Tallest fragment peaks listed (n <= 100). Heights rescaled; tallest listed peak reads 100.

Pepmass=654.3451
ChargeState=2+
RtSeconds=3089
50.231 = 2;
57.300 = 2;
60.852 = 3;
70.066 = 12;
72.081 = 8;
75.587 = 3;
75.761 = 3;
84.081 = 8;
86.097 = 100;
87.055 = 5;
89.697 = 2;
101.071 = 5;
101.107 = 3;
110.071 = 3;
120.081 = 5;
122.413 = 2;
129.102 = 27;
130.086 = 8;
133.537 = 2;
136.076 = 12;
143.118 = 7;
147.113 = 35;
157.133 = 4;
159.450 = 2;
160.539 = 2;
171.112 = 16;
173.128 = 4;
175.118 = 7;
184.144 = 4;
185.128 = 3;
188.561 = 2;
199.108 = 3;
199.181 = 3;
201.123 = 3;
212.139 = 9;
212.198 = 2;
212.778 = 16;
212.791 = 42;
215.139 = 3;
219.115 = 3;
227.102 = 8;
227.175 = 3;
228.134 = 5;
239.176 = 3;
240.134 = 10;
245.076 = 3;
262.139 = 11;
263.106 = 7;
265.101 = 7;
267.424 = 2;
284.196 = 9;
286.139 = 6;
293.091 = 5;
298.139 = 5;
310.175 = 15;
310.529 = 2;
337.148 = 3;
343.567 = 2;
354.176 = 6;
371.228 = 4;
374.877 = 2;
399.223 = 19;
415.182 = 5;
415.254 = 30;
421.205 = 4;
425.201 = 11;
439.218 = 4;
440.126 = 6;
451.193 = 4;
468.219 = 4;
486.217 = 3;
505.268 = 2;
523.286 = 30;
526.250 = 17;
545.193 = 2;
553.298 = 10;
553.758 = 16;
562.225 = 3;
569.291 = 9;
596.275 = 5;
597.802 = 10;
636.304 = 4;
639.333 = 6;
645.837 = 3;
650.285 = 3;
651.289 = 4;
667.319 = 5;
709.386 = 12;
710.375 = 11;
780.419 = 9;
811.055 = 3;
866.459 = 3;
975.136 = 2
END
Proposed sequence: LGLDEAGVKYDK (confidence 99%)
Formula: C58H94N14O20 | Explained intensity: 46% | Bonds covered: 10 of 11 | Source protein: Glutathione reductase (CNAG_02399, J9VS68) | Neutral mass: 1306.676 Da
Fragment annotation:
- 147.113: y1+
- 262.139: y2+
- 425.201: y3+
- 553.298: y4+
- 709.386: y6+
- 780.419: y7+
- 569.291: y10++
- 597.802: y11++
- 171.112: b2+
- 284.196: b3+
- 399.223: b4+
- 129.102: y1-H2O+
- 130.086: y1-NH3+
- 866.459: b9-NH3+
- 143.118: a2+
- 371.228: a4+
- 645.837: precursor-NH3++
- 228.134: AGV internal
- 286.139: GLD internal
- 415.182: GLDE internal
- 72.081: imm(V)
- 84.081: imm(K-NH3)
- 86.097: imm(L/I)
- 101.107: imm(K)
- 136.076: imm(Y)

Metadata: Species of origin: Cryptococcus neoformans VNI. The digesting enzyme was trypsin. The mass spectrometer was Q Exactive HF.